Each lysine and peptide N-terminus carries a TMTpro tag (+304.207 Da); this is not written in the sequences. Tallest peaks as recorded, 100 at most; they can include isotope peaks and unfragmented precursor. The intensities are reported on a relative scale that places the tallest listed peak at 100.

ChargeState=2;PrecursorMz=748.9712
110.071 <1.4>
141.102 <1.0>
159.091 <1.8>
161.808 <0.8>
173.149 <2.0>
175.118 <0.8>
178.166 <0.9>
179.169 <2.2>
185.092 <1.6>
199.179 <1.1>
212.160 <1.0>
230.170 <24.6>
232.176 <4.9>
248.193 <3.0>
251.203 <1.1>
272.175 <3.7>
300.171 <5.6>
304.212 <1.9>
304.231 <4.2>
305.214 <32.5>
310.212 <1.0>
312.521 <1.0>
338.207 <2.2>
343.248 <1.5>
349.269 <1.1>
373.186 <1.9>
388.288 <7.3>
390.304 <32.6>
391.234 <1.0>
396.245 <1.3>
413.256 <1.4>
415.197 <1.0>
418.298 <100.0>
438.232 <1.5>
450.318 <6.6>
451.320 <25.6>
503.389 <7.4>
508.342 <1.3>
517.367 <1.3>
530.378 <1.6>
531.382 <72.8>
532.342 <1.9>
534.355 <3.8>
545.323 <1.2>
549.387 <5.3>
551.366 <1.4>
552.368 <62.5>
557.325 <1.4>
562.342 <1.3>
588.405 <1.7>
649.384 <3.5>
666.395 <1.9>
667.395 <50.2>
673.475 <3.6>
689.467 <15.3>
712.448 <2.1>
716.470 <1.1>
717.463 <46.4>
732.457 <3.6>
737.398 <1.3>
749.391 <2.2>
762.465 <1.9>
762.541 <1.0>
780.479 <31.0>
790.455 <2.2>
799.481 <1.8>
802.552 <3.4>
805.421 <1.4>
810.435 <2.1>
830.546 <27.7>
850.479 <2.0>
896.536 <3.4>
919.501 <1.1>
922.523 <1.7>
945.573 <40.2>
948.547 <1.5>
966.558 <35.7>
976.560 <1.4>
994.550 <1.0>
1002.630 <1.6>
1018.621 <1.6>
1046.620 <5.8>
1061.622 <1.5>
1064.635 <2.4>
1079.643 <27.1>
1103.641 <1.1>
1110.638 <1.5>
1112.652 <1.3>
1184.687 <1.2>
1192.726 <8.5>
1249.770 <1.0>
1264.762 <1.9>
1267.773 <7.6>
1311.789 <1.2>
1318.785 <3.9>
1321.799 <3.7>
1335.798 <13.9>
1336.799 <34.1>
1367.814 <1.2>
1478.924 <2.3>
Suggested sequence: LLWIDTK - 99%
Mods: only the fixed ones
Monoisotopic mass: 1495.9259 Da
Precursor error: +1.3 ppm
Backbone bonds with an ion: 6 of 6
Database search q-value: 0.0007
Observed mass: 1495.928 Da
Fragment annotation: 159.09: W immonium | 272.18: internal-LW-CO | 300.17: internal-LW | 305.21: cleaved tag | 390.30: a1 | 413.26: internal-LWI | 415.20: internal-WID | 418.30: b1 | 451.32: y1 | 503.39: a2 | 531.38: b2 | 534.36: y2-H2O | 552.37: y2 | 649.38: y3-H2O | 667.40: y3 | 689.47: a3 | 717.46: b3 | 762.47: y4-H2O | 780.48: y4 | 802.55: a4 | 830.55: b4 | 945.57: b5 | 948.55: y5-H2O | 966.56: y5 | 1018.62: a6 | 1046.62: b6 | 1061.62: y6-H2O | 1079.64: y6

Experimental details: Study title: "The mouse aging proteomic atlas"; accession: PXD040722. The origin of the sample is Mus musculus. The sample: strain: C57BL/6J; genotype: wild type; mixed in run: ages 6, 15, 24 and 30 months. Digest: trypsin. Which instrument? Orbitrap Fusion Lumos.